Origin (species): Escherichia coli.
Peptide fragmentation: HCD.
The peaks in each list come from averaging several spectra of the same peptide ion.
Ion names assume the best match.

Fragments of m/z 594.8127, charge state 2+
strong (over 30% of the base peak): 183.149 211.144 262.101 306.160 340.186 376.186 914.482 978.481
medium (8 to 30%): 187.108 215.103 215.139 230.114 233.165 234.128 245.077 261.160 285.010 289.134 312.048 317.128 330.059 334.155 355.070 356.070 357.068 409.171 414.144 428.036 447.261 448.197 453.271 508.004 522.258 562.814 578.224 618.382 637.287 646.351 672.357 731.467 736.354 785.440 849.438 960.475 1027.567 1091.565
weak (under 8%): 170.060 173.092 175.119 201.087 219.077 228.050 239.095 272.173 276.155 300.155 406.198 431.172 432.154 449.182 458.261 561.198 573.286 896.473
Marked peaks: y2 = 276.155, y4 = 522.258, y5 = 637.287, y6 = 736.354, y7 = 849.438, y8 = 978.481, y9 = 1091.565, b2 = 211.144, b3 = 340.186, b4 = 453.271, y4-CH4SO = 458.261, y5-CH4SO = 573.286, y6-CH4SO = 672.357, y7-CH4SO = 785.440, y8-CH4SO = 914.482, y8-H2O = 960.475, y9-CH4SO = 1027.567, a2 = 183.149, prec-CH4SO 2+ = 562.814
Potential peptides:
1. PLELVDM(ox)VEK - 99%
Elemental formula: C52H89N11O18S
Intensity explained: 46%
Backbone bonds with an ion: 7 of 9
Protein: Small ribosomal subunit protein uS9 (rpsI, P0A7X3)
Protein's organism: Escherichia coli